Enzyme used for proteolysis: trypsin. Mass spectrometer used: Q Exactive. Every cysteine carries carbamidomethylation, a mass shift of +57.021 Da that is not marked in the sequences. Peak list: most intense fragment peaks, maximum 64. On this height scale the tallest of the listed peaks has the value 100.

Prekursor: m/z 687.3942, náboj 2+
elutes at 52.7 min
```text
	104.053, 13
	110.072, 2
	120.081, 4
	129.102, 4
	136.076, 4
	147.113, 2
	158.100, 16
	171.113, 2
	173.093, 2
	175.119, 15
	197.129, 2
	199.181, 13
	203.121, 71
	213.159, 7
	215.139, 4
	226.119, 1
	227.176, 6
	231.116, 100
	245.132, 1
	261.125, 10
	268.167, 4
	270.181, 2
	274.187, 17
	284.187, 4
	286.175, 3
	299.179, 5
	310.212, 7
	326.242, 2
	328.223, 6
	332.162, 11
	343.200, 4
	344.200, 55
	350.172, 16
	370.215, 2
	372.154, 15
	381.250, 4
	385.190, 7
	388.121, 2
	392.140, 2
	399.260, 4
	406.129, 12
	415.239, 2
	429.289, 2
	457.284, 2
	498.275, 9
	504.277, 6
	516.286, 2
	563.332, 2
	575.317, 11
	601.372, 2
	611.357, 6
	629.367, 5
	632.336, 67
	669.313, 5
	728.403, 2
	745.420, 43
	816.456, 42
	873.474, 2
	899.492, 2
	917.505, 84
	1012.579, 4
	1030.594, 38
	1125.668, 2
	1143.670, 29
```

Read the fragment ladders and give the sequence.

The precursor has m/z 687.3942 and charge 2+, which gives a neutral mass of 1372.774 Da.

y-ion ladder, read starting at the C-terminus, from H2O plus a proton (19.018):
y1 175.119: +156.101 = R
y2 274.187: +99.068 = V
y4 504.277: +230.090 = maybe E + T, or M + V; order not shown
y5 575.317: +71.040 = A
y6 632.336: +57.019 = G
y7 745.420: +113.084 = L/I
y8 816.456: +71.036 = A
y9 917.505: +101.049 = T
y10 1030.594: +113.089 = L/I
y11 1143.670: +113.076 = L/I
Beyond the last y ion, up to the whole peptide (MH+): 230.11 = maybe M + V; order not shown

Series: b; read from: N-terminus; start: a proton (1.007):
b2 231.116: +230.109 = maybe E + T, or M + V; order not shown
b3 344.200: +113.084 = L/I
b4 457.284: +113.084 = L/I
b6 629.367: +172.083 = maybe A + T; order not shown

These singly charged ions give only part of the sequence: [gap 230.109]LLTALGA[gap 230.090]VR. L stands for leucine or isoleucine, which have the same mass.

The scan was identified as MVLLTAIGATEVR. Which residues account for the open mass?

230.109 Da is MV, whose residues add up to 230.109.
230.090 Da is TE, whose residues add up to 230.090.
Calculated mass 1372.775 Da; observed 1372.774 Da.

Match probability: 99%
Peak labels: 104.05 (immonium M) | 171.11 (internal IG) | 173.09 (internal TA) | 175.12 (y1) | 197.13 (internal LT-H2O) | 199.18 (internal LL-CO) | 203.12 (a2) | 213.16 (internal VL) | 215.14 (internal LT) | 227.18 (internal LL) | 231.12 (b2) | 268.17 (internal LTA-H2O) | 274.19 (y2) | 286.18 (internal LTA) | 310.21 (internal LLT-H2O) | 326.24 (internal VLL) | 328.22 (internal LLT) | 343.20 (internal TAIG) | 344.20 (b3) | 399.26 (internal LLTA) | 429.29 (a4) | 457.28 (b4) | 504.28 (y4) | 563.33 (y11-H2O 2+) | 575.32 (y5) | 601.37 (a6) | 611.36 (b6-H2O) | 629.37 (b6) | 632.34 (y6) | 745.42 (y7) | 816.46 (y8) | 899.49 (y9-H2O) | 917.51 (y9) | 1012.58 (y10-H2O) | 1030.59 (y10) | 1125.67 (y11-H2O) | 1143.67 (y11)